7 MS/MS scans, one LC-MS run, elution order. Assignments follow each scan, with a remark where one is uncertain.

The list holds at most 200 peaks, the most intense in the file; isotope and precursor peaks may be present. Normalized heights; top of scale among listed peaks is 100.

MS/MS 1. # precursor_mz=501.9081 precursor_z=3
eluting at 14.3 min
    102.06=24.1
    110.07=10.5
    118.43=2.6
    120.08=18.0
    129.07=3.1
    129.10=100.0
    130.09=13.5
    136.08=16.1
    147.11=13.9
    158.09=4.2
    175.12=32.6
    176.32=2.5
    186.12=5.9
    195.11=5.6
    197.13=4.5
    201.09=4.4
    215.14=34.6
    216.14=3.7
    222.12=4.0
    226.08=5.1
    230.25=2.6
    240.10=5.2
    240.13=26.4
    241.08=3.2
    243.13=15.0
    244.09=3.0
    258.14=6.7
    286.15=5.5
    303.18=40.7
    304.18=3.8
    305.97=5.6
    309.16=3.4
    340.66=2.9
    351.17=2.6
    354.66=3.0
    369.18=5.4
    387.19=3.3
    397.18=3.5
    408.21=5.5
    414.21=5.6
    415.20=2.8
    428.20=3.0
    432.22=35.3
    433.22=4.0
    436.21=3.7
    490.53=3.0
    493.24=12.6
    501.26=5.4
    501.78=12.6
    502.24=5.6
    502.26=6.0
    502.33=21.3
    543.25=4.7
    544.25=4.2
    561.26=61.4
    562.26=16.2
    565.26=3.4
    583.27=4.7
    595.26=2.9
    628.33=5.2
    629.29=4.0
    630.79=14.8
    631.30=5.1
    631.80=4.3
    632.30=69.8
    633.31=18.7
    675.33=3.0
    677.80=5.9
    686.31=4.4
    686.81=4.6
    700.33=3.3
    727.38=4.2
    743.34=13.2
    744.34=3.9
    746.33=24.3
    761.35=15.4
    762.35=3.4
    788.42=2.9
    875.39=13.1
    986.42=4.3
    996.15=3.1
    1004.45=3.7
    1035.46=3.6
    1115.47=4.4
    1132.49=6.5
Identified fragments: Imm-E 102.06, y1-NH3 158.09, y1 175.12, int(EA) 201.09, a2 215.14, a2+i 216.14, int(NE-H2O) 226.08, int(EK-H2O) 240.13, b2 243.13, int(NE) 244.09, int(EK) 258.14, y2-NH3 286.15, y2 303.18, y2+i 304.18, int(EKE-H2O) 369.18, int(EKE) 387.19, y3-H2O 414.21, y3-NH3 415.20, y3 432.22, y3+i 433.22, b7^2 436.21, y4-H2O 543.25, y4 561.26, y4+i 562.26, b5 628.33, y10^2 630.79, y10^2+i 631.30, y10^2+2i 631.80, y5 632.30, y5+i 633.31, y11-H2O^2 686.31, y11-NH3^2 686.81, y6-H2O 743.34, y6-H2O+i 744.34, y6 761.35, y6+i 762.35, y7 875.39, y8-NH3 986.42, y9-NH3 1115.47, y9 1132.49
First choice: LEKEQNEAEEQR picked at isotope +1, 99%
Modified residues: none; Bond coverage: 9 of 11; Species: Clostridioides difficile; Order not shown by the fragments: L1-E2, E4-Q5

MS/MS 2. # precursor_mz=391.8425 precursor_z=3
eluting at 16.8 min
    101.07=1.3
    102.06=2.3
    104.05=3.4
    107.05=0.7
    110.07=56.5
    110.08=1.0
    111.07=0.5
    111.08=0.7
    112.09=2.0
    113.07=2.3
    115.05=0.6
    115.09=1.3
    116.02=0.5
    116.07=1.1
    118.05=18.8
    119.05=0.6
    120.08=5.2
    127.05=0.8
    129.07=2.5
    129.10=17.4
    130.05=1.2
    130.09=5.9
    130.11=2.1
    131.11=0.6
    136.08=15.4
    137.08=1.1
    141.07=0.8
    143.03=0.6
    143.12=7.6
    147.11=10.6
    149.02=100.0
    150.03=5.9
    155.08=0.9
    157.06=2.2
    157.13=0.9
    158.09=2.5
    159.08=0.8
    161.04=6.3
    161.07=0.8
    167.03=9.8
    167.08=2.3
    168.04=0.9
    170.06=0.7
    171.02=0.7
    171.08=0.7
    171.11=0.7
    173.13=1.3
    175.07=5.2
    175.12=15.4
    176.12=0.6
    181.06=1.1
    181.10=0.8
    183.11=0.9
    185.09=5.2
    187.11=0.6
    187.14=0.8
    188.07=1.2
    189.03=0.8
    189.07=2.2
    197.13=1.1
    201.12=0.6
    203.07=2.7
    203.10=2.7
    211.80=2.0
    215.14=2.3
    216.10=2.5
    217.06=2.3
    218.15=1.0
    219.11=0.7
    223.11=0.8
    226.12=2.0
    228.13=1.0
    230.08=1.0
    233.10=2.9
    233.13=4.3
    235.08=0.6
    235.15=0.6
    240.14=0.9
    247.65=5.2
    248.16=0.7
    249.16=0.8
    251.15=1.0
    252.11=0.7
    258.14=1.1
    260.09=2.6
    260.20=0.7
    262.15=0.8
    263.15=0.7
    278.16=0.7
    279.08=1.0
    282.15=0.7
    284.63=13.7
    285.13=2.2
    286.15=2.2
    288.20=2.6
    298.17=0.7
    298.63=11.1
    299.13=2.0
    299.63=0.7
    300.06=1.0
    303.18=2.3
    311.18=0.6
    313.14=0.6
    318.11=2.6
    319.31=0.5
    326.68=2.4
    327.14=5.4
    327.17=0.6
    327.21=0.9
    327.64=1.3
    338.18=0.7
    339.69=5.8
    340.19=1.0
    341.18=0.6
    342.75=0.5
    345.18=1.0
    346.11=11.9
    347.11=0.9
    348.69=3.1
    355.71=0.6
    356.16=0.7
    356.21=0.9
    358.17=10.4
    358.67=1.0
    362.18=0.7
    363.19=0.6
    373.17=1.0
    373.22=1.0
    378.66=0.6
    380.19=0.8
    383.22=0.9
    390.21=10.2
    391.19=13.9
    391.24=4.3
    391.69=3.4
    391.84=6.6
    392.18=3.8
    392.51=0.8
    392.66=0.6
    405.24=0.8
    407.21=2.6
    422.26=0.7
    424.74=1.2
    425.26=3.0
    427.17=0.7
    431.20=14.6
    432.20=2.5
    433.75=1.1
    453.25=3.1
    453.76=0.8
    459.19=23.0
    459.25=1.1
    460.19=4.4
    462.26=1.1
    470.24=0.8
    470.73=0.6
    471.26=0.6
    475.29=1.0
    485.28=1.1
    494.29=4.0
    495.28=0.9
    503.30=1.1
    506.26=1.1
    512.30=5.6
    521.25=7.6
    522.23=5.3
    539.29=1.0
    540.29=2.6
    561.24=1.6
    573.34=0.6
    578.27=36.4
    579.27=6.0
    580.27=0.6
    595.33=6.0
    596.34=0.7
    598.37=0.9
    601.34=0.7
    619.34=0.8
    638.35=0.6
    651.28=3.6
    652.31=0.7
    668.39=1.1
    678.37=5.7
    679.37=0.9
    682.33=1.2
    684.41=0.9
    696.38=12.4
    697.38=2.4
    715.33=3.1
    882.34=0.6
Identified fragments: Imm-Q 101.07, Imm-E 102.06, Imm-M 104.05, Imm-H 110.07, Imm-H+i 111.08, Imm-R-NH3 112.09, y1-NH3 158.09, y1 175.12, y1+i 176.12, a2 189.07, b2 217.06, y2-NH3 286.15, b5^2 298.63, b5^2+i 299.13, b5^2+2i 299.63, y2 303.18, a3 318.11, b6^2 327.14, b6^2+i 327.64, b3 346.11, b3+i 347.11, y6^2 358.17, y6^2+i 358.67, y3 390.21, parent^3 391.84, parent^3+i 392.18, b8-H2O^2 427.17, a4 431.20, a4+i 432.20, b4 459.19, b4+i 460.19, y4 521.25, y5 578.27, y5+i 579.27, y5+2i 580.27, y6 715.33
First choice: M(ox)S(-h2o)EIHGMSQR, 55%; or M(ox)SE(-h2o)IHGMSQR, 35%
Species: Clostridioides difficile

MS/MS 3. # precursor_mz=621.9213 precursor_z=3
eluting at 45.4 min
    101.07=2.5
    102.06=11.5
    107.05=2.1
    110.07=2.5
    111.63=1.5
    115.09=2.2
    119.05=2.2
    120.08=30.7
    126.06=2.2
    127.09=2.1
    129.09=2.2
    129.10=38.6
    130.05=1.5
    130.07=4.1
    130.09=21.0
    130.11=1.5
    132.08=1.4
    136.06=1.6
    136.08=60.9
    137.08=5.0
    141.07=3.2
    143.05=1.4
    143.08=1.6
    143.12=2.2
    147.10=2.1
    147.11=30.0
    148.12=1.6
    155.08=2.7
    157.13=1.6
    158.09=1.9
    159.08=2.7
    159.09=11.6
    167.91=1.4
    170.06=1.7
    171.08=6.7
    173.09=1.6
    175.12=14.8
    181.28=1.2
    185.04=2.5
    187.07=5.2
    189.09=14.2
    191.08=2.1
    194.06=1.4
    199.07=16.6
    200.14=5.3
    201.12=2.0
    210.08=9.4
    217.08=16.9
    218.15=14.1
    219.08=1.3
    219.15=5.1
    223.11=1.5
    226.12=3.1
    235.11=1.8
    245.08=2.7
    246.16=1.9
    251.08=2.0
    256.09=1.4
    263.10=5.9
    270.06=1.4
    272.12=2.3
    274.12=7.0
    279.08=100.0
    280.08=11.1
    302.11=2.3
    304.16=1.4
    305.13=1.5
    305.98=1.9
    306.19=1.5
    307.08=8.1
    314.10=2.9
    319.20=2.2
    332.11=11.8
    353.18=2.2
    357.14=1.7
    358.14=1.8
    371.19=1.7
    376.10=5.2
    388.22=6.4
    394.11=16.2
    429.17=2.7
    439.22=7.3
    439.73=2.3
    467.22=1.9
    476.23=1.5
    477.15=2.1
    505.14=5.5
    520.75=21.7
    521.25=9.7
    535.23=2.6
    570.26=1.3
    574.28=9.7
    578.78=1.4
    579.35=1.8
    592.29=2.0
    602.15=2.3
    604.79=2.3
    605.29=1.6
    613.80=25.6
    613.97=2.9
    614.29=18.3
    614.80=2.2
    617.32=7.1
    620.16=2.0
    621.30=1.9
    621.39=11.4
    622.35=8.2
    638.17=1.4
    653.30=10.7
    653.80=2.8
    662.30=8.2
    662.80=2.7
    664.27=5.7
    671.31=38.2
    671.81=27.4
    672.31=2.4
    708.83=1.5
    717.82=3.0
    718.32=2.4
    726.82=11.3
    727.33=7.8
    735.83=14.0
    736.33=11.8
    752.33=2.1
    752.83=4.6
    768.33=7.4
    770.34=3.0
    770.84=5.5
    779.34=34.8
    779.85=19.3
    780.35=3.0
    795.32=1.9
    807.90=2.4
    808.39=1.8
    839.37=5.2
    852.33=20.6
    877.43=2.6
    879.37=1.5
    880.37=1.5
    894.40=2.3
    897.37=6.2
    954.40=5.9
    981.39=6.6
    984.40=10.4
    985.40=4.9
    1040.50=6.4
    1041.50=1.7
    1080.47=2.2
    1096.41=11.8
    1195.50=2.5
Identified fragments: Imm-E 102.06, y1-H2O 129.10, y1-NH3 130.09, Imm-Y 136.08, Imm-Y+i 137.08, y1 147.11, y1+i 148.12, int(TA-H2O) 155.08, int(GE-CO) 159.08, Imm-W 159.09, int(ST-H2O) 171.08, int(TA) 173.09, int(GE) 187.07, int(ST) 189.09, int(SE-H2O) 199.07, y2-H2O 200.14, y2-NH3 201.12, int(SE) 217.08, y2 218.15, int(ED) 245.08, int(DW-CO) 274.12, a2 279.08, a2+i 280.08, int(DW) 302.11, b2 307.08, int(SED-H2O) 314.10, y3 319.20, int(SED) 332.11, b3-H2O 376.10, y4-H2O 388.22, b3 394.11, y8^2 439.22, y8^2+i 439.73, b4-H2O 505.14, y9^2 520.75, y9^2+i 521.25, y6-H2O 574.28, y6 592.29, y10-H2O^2 604.79, y10-NH3^2 605.29, y10^2 613.80, y10^2+i 614.29, y10^2+2i 614.80, b5-H2O 620.16, b5 638.17, y11-H2O^2 662.30, y11-H2O^2+i 662.80, y11^2 671.31, y11^2+i 671.81, y11^2+2i 672.31, y12-H2O^2 726.82, y12^2 735.83, y12^2+i 736.33, y13-H2O^2 770.34, y13-NH3^2 770.84, y13^2 779.34, y13^2+i 779.85, y13^2+2i 780.35, y9 1040.50, y9+i 1041.50
First choice: C(pyrocam)YSEDWYERGESTAK, 75%; or other, 25%

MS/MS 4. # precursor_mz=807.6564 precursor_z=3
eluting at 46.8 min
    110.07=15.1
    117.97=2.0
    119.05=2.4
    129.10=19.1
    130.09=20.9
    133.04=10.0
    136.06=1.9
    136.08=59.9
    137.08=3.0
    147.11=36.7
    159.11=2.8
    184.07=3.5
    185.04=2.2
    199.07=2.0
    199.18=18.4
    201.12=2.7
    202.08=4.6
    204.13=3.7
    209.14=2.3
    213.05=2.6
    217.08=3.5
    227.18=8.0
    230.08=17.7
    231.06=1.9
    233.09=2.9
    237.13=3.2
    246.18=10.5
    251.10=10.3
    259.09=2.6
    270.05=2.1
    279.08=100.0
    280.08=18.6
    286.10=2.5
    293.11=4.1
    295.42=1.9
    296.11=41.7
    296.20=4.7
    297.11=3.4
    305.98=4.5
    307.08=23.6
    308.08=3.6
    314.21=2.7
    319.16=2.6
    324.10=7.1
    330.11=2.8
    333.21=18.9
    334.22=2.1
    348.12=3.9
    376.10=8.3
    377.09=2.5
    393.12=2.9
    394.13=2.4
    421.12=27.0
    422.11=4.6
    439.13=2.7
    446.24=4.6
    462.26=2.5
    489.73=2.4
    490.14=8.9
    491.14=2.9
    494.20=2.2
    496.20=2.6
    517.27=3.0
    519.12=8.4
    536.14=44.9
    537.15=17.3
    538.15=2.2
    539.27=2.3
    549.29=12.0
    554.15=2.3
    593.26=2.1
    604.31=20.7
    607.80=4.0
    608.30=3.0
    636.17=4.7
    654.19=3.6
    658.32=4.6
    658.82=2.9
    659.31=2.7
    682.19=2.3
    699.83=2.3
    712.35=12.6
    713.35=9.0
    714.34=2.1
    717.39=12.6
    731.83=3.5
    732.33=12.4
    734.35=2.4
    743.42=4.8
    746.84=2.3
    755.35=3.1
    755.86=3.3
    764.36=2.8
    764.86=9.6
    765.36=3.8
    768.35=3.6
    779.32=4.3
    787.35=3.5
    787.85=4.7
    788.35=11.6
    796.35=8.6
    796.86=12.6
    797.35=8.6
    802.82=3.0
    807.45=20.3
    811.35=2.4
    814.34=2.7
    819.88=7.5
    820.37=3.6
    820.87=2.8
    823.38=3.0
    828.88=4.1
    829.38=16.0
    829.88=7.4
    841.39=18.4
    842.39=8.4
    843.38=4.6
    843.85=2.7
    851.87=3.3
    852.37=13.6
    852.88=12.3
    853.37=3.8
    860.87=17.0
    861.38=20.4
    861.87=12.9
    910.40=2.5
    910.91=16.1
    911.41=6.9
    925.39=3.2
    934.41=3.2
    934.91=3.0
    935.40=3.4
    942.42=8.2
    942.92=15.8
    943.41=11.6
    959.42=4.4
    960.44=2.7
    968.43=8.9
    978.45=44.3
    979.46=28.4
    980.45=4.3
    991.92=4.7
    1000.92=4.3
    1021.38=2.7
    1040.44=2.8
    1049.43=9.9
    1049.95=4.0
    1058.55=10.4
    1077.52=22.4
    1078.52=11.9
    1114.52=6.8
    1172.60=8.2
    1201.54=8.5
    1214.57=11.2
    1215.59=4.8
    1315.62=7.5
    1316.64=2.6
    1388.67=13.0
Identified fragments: Imm-H 110.07, y1-H2O 129.10, y1-NH3 130.09, a1 133.04, Imm-Y 136.08, Imm-Y+i 137.08, y1 147.11, int(SE-H2O) 199.07, int(HV-CO) 209.14, int(SE) 217.08, int(N(deam)D) 231.06, int(YS-H2O) 233.09, int(HV) 237.13, y2 246.18, int(YS) 251.10, int(EE) 259.09, int(YE) 293.11, a2 296.11, a2+i 297.11, b2 324.10, y3 333.21, y3+i 334.22, int(YN(deam)D) 394.13, b3-H2O 421.12, b3 439.13, y4 462.26, y8^2 489.73, b4-H2O 536.14, b4-H2O+i 537.15, b4-H2O+2i 538.15, y9^2 539.27, y5 549.29, b4 554.15, y10^2 607.80, y10^2+i 608.30, y11^2 658.32, y11^2+i 658.82, y6 712.35, y13^2 788.35, y7-H2O 823.38, y7 841.39, y15^2 934.41, y15^2+i 934.91, y15^2+2i 935.40, y8-H2O 960.44, y8 978.45, y8+i 979.46, y16^2 991.92, y17-H2O^2 1040.44, y17^2 1049.43, y9 1077.52, y9+i 1078.52, y10 1214.57, y11 1315.62
First choice: C(cam)YN(deam)DYEEMTHVHEYSESVK, 98%
Modified residues: carbamidomethylation on C1 and deamidation on N3; Bond coverage: 15 of 18; Species: Clostridioides difficile; Order not shown by the fragments: C1-Y2, Y5-E6, E7-M8

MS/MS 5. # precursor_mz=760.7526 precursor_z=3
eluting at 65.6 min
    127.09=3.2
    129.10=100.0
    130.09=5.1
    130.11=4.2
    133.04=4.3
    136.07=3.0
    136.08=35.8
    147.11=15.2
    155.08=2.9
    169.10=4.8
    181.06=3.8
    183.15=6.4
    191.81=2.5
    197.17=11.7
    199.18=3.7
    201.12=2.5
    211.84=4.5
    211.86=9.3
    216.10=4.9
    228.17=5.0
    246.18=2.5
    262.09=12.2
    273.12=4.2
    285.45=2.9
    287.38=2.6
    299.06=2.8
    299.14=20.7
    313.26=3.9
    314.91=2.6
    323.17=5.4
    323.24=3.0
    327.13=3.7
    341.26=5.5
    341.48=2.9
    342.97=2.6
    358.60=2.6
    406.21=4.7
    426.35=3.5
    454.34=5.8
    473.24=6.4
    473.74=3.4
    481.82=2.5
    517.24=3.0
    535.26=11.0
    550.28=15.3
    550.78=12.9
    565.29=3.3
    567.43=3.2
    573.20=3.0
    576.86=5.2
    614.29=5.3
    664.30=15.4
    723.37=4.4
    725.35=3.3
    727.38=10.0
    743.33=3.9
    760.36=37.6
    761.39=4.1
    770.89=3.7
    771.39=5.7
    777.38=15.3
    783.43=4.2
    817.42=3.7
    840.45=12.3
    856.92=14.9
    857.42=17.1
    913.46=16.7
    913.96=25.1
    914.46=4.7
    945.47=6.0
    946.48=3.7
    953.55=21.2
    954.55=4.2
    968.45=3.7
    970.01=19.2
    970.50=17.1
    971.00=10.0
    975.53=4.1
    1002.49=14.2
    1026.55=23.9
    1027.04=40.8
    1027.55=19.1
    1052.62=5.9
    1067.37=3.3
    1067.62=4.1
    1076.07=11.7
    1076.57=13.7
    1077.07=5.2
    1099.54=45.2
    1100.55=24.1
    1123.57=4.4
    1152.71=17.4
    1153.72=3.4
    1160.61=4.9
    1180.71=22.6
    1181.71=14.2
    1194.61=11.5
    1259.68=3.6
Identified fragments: y1-H2O 129.10, y1-NH3 130.09, y1-H2O+i 130.11, Imm-C(cam) 133.04, y1 147.11, b2 228.17, y2 246.18, a3 313.26, int(PGPA) 323.17, b3-H2O 323.24, b3 341.26, y3 406.21, a4 426.35, b4 454.34, y8^2 473.24, y4-H2O 517.24, y4 535.26, y10^2 550.28, y10^2+i 550.78, b5 567.43, y5 664.30, y14^2 770.89, y14^2+i 771.39, y6 777.38, y16^2 856.92, y16^2+i 857.42, y17^2 913.46, y17^2+i 913.96, y17^2+2i 914.46, y8 945.47, y18^2 970.01, y18^2+i 970.50, y18^2+2i 971.00, y9 1002.49, y19^2 1026.55, y19^2+i 1027.04, y19^2+2i 1027.55, b10 1067.62, y20^2 1076.07, y20^2+i 1076.57, y20^2+2i 1077.07, y10 1099.54, y10+i 1100.55, a11 1152.71, a11+i 1153.72, b11 1180.71, b11+i 1181.71, y11-H2O 1194.61
First choice: KVLIIGDRDGIPGPAIEEC(cam)VK picked at isotope +1, 99%
Modified residues: carbamidomethylation on C19; Bond coverage: 16 of 20; Species: Clostridioides difficile; Order not shown by the fragments: G6-D7, R8-G10, P14-A15

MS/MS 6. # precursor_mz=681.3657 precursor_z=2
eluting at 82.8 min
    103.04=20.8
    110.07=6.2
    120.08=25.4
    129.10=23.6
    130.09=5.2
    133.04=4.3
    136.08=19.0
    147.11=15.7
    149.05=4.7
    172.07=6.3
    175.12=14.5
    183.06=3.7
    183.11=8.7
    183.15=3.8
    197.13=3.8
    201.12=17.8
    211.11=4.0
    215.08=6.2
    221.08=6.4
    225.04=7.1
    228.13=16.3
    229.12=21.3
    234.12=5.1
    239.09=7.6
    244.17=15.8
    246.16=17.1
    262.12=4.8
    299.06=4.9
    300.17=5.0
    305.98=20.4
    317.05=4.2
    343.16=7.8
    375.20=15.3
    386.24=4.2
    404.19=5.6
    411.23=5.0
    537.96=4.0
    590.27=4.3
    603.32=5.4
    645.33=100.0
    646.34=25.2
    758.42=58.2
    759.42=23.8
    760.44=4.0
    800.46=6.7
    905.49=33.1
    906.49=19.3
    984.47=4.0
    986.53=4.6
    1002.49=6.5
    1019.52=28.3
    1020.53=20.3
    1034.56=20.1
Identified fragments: Imm-F 120.08, int(GN) 172.07, y1 175.12, a2 201.12, b2-H2O 211.11, int(LN) 228.13, b2 229.12, int(NF-CO) 234.12, y2 246.16, int(NF) 262.12, int(DLN) 343.16, y3 375.20, b5 603.32, y6 645.33, y6+i 646.34, y7 758.42, y7+i 759.42, y8 905.49, y8+i 906.49, b9 986.53, y9 1019.52, y9+i 1020.53
First choice: LDLNFIGNVEAR picked at isotope +1, 99%
Modified residues: none; Bond coverage: 8 of 11; Species: Clostridioides difficile; Order not shown by the fragments: L1-D2, G7-V9

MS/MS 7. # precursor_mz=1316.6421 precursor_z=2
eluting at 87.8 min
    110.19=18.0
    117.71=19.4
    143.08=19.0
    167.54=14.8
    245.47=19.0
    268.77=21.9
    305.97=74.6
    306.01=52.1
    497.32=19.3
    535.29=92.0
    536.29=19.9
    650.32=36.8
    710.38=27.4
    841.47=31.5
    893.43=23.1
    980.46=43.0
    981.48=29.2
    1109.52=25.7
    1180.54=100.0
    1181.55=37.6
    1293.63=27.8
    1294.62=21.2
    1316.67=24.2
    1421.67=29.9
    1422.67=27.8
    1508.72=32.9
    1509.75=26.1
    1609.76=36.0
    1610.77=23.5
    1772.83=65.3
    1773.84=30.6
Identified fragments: y5 535.29, y5+i 536.29, y6 650.32, b8-H2O 841.47, y9 893.43, y10 980.46, y11 1109.52, y12 1180.54, y12+i 1181.55, y13 1293.63, y15 1421.67, y15+i 1422.67, y16 1508.72, y17 1609.76, y17+i 1610.77, y18 1772.83, y18+i 1773.84
First choice: TTLTESLLYTSGAIAESGSVDTGTTR picked at isotope +1, 90%
Modified residues: none; Bond coverage: 11 of 25; Species: Clostridioides difficile; Order not shown by the fragments: T1-L8, G12-A13, G18-V20, T22-R26

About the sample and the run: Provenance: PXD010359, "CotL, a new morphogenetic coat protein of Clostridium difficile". In terms of species, the sample is from Clostridioides difficile 630. Spore protein pellets in 8 M urea/100 mM NH4HCO3, sonicated, reduced (TCEP), alkylated (iodoacetamide), digested with Lys-C then trypsin, C18 desalted; nLC-1000 coupled to Q Exactive HF, DDA. Conditions of this sample: strain: 630; material: spores; extract: total spore proteins, urea 8 M. The peptides result from digestion with trypsin. Peptides were fragmented with HCD and the spectra were recorded on Q Exactive HF.